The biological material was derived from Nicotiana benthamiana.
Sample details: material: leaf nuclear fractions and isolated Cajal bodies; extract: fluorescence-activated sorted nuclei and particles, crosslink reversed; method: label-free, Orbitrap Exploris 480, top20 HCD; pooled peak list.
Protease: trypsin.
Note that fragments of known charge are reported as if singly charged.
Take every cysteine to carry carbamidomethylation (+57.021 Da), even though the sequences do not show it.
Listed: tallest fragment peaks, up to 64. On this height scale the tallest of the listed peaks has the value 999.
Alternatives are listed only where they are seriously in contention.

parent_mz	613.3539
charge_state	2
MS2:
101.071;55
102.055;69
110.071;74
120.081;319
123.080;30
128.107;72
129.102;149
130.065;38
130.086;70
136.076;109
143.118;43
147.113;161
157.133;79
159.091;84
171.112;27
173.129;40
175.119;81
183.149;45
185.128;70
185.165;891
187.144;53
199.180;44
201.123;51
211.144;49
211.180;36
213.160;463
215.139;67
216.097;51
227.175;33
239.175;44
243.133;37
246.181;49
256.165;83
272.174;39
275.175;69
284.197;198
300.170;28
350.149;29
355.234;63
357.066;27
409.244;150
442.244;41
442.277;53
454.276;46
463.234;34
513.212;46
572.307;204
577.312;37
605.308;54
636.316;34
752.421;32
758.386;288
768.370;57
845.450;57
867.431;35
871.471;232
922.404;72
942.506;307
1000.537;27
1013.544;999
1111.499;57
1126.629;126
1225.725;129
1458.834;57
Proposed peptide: VLAALWYYVK
Match probability: 99%
Not ruled out: nothing close
Modified residues: none
Elemental formula: C63H92N12O13
Calculated monoisotopic mass: 1224.6907 Da
Precursor mass error: +2.1 ppm
Backbone bonds with an ion: 9 of 9
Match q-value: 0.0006
Order not fixed by the main ion series: none
Fragment ions:
y1: 147.113
y2: 246.181
y3: 409.244
y4: 572.307
y5: 758.386
y6: 871.471
y7: 942.506
y8: 1013.544
y9: 1126.629
b2: 213.160
b3: 284.197
b4: 355.234
y1-H2O: 129.102
y1-NH3: 130.086
a2: 185.165
int LA-CO: 157.133
int LA: 185.128
int LAA: 256.165
int LW-CO: 272.174
int LW: 300.170
int WY: 350.149
int AALW: 442.244
int LWY: 463.234
int WYY: 513.212
imm(Y): 136.076
imm(W): 159.091